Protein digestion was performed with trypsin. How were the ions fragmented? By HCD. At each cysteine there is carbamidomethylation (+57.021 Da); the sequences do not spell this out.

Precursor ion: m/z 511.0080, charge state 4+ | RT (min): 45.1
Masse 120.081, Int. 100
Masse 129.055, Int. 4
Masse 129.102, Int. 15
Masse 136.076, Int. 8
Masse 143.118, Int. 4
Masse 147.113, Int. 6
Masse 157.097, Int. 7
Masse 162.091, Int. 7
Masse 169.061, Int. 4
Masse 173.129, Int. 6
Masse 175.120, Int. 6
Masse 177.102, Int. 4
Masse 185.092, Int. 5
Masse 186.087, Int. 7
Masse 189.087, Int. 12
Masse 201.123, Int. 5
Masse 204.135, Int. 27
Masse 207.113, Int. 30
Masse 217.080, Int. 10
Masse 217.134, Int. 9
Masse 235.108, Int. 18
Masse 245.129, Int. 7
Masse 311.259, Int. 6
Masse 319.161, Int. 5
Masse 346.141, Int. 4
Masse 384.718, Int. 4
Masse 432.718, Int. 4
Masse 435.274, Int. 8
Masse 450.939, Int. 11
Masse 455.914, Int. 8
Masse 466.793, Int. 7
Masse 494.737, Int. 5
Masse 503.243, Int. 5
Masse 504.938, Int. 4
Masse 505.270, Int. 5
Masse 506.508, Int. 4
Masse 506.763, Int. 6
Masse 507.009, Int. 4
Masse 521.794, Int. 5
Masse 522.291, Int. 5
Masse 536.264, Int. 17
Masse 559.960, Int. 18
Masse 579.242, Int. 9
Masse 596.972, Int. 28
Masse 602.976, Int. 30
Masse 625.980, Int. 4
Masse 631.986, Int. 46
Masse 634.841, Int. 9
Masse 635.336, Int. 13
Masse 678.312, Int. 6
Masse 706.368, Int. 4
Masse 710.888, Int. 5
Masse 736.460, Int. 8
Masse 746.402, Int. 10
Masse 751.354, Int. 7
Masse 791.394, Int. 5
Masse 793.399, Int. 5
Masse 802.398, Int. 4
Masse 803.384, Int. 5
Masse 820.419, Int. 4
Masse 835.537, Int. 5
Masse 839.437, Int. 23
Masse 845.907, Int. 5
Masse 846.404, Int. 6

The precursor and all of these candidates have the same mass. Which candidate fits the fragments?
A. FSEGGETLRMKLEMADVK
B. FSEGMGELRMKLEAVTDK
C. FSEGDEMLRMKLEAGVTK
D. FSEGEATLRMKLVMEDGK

D, peptide FSEGEATLRMKLVMEDGK. Count the b and y ions that match: 6 for A, 6 for B, 6 for C and 13 for D.

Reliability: high
Matched peaks: {"imm F": 120.08, "y1-H2O+": 129.10, "y1+": 147.11, "internal SE-CO": 189.09, "y2+": 204.14, "a2+": 207.11, "internal SE": 217.08, "b2+": 235.11, "y3+": 319.16, "b3-H2O+": 346.14, "prec-H2O++++": 506.51, "prec-H2O++++ M+1": 506.76, "prec-H2O++++ M+2": 507.01, "y15+++": 559.96, "y5+": 579.24, "y16+++": 602.98, "y17+++": 631.99, "y6+": 678.31, "y12++": 710.89, "y13++": 746.40, "y7+": 791.39, "y15++": 839.44}